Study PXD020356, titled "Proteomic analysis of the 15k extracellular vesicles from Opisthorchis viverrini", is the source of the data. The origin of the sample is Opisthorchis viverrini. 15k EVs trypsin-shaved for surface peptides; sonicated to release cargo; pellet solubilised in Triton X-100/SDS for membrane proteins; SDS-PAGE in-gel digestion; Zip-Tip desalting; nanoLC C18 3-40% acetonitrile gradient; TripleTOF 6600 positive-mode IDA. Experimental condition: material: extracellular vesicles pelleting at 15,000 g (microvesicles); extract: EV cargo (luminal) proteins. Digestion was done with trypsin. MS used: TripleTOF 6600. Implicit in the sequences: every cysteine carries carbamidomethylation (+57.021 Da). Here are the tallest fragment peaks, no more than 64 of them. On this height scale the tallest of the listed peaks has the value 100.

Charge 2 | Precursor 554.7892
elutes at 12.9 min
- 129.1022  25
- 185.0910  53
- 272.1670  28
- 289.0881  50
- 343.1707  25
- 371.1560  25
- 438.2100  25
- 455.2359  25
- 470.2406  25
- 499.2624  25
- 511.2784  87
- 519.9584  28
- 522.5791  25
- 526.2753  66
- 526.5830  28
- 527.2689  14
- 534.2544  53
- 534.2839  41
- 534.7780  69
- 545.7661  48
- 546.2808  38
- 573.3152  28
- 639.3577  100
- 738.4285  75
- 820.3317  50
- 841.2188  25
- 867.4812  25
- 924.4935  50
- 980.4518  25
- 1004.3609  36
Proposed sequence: SPGEVLAGNHK
Confidence: high
Mods: none; Chemical formula: C47H77N15O16; Calculated mass: 1107.5673 Da; Mass error: -3.1 ppm; Bond coverage: 7 of 10; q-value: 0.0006; Precursor neutral mass: 1107.564 Da
Annotation:
* 129.1022 = y1-H2O
* 185.0910 = b2
* 371.1560 = b4
* 438.2100 = y4-NH3
* 455.2359 = y4
* 511.2784 = y10++
* 526.2753 = y5
* 546.2808 = precursor-NH3++
* 639.3577 = y6
* 738.4285 = y7
* 867.4812 = y8
* 924.4935 = y9